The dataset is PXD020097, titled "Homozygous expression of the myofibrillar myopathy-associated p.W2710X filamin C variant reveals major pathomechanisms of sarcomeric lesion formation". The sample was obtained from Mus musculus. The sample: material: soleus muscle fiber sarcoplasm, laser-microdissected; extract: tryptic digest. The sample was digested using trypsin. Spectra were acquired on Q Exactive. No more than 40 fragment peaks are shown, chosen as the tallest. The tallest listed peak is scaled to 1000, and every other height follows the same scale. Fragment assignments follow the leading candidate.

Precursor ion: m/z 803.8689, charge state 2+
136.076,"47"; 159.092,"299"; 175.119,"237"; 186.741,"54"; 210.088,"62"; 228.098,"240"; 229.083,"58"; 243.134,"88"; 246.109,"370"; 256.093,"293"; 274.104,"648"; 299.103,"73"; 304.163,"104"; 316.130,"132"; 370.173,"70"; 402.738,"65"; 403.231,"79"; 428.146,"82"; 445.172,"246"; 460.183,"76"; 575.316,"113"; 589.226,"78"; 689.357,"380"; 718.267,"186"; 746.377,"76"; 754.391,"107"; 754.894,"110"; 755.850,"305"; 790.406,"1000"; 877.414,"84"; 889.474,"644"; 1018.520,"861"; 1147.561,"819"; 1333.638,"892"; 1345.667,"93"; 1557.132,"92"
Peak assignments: y1 175.119, y2 304.163, y3 403.231, y5 575.316, y6 689.357, y7 790.406, y8 889.474, y9 1018.520, y10 1147.561, y11 1333.638, b2 274.104, b3 460.183, b4 589.226, b5 718.267, b2-H2O 256.093, a2 246.109, internal-EW 316.130, internal-EWE 445.172, imm(W) 159.092
Best match: (+57.02)-SEWEEVTNTAVER
Estimated probability: 65%
Also possible: SE(+57.02)WEEVTNTAVER, probability 5%
Precursor neutral mass: 1605.723 Da